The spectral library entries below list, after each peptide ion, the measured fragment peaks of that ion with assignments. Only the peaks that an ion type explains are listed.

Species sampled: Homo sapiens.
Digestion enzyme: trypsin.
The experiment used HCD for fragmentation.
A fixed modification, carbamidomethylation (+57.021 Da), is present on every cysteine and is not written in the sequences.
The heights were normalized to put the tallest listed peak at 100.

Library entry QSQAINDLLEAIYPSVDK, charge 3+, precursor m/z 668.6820
m/z = 147.113 intensity = 11 ann = y(1)
m/z = 157.134 intensity = 8 ann = internal AI-28
m/z = 185.128 intensity = 5 ann = internal AI
m/z = 215.139 intensity = 7 ann = internal LE-28
m/z = 243.135 intensity = 22 ann = internal LE
m/z = 314.173 intensity = 12 ann = internal LEA
m/z = 344.157 intensity = 6 ann = b(3)
m/z = 398.167 intensity = 19 ann = b(4)-17
m/z = 399.185 intensity = 23 ann = internal PSVD
m/z = 415.197 intensity = 6 ann = b(4)
m/z = 448.240 intensity = 6 ann = y(4)
m/z = 510.268 intensity = 9 ann = b(5)-18
m/z = 527.281 intensity = 11 ann = y(5)-18
m/z = 528.279 intensity = 19 ann = b(5)
m/z = 545.295 intensity = 100 ann = y(5)
m/z = 708.353 intensity = 74 ann = y(6)
m/z = 739.335 intensity = 40 ann = b(7)-18
m/z = 757.347 intensity = 59 ann = b(7)
m/z = 821.440 intensity = 46 ann = y(7)
m/z = 852.421 intensity = 32 ann = b(8)-18
m/z = 870.439 intensity = 28 ann = b(8)
m/z = 892.485 intensity = 47 ann = y(8)
m/z = 1003.505 intensity = 10 ann = y(9)-18
m/z = 1021.521 intensity = 51 ann = y(9)
m/z = 1165.593 intensity = 8 ann = b(11)-18
Probability: 99%

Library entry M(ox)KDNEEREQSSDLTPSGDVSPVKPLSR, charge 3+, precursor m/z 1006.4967
m/z = 175.121 intensity = 3 ann = y(1)
m/z = 325.225 intensity = 3 ann = internal PVK
m/z = 357.144 intensity = 12 ann = internal PSGD
m/z = 398.759 intensity = 5 ann = y(7)(2+)
m/z = 442.273 intensity = 12 ann = y(8)(2+)
m/z = 472.291 intensity = 40 ann = y(4)
m/z = 491.810 intensity = 14 ann = y(9)(2+)
m/z = 600.387 intensity = 6 ann = y(5)
m/z = 669.878 intensity = 94 ann = y(13)(2+)
m/z = 720.405 intensity = 14 ann = y(14)(2+)
m/z = 733.296 intensity = 24 ann = b(12)(2+)
m/z = 789.846 intensity = 29 ann = b(13)(2+)
m/z = 796.506 intensity = 38 ann = y(7)
m/z = 831.363 intensity = 28 ann = b(14)-18(2+)
m/z = 840.369 intensity = 56 ann = b(14)(2+)
m/z = 883.540 intensity = 30 ann = y(8)
m/z = 923.910 intensity = 5 ann = b(16)-17(2+)
m/z = 976.497 intensity = 6 ann = y(19)-18(2+)
m/z = 982.614 intensity = 20 ann = y(9)
m/z = 985.498 intensity = 80 ann = y(19)(2+)
m/z = 1000.497 intensity = 14 ann = prec-18(3+)
m/z = 1097.635 intensity = 5 ann = y(10)
m/z = 1111.469 intensity = 4 ann = b(20)(2+)
m/z = 1128.101 intensity = 8 ann = y(21)(2+)
m/z = 1154.635 intensity = 10 ann = y(11)
m/z = 1241.679 intensity = 12 ann = y(12)
m/z = 1273.601 intensity = 12 ann = b(23)(2+)
m/z = 1338.753 intensity = 100 ann = y(13)
m/z = 1439.786 intensity = 6 ann = y(14)
m/z = 1679.742 intensity = 15 ann = b(14)
Probability: 99%

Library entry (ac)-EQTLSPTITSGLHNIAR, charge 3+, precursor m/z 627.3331
m/z = 144.065 intensity = 23 ann = a(1)
m/z = 157.096 intensity = 11 ann = internal SP-28
m/z = 171.076 intensity = 21 ann = internal TS-18
m/z = 171.112 intensity = 10 ann = internal GL
m/z = 175.118 intensity = 16 ann = y(1)
m/z = 185.091 intensity = 8 ann = internal SP
m/z = 187.144 intensity = 17 ann = internal TL-28
m/z = 189.086 intensity = 16 ann = internal TS
m/z = 199.108 intensity = 9 ann = internal PT
m/z = 215.138 intensity = 12 ann = internal TL
m/z = 272.124 intensity = 8 ann = a(2)
m/z = 282.110 intensity = 20 ann = b(2)-18
m/z = 286.140 intensity = 13 ann = internal SPT
m/z = 300.119 intensity = 25 ann = b(2)
m/z = 305.674 intensity = 9 ann = y(5)(2+)
m/z = 383.159 intensity = 25 ann = b(3)-18
m/z = 401.169 intensity = 19 ann = b(3)
m/z = 473.284 intensity = 14 ann = y(4)
m/z = 484.765 intensity = 20 ann = y(9)(2+)
m/z = 541.306 intensity = 20 ann = y(10)(2+)
m/z = 591.835 intensity = 22 ann = y(11)(2+)
m/z = 610.346 intensity = 17 ann = y(5)
m/z = 631.359 intensity = 13 ann = y(12)-18(2+)
m/z = 640.360 intensity = 100 ann = y(12)(2+)
m/z = 674.873 intensity = 12 ann = y(13)-18(2+)
m/z = 683.875 intensity = 52 ann = y(13)(2+)
m/z = 740.424 intensity = 9 ann = y(14)(2+)
m/z = 780.443 intensity = 22 ann = y(7)
m/z = 790.939 intensity = 9 ann = y(15)(2+)
m/z = 867.483 intensity = 35 ann = y(8)
m/z = 968.526 intensity = 81 ann = y(9)
m/z = 1081.630 intensity = 16 ann = y(10)
Probability: 99%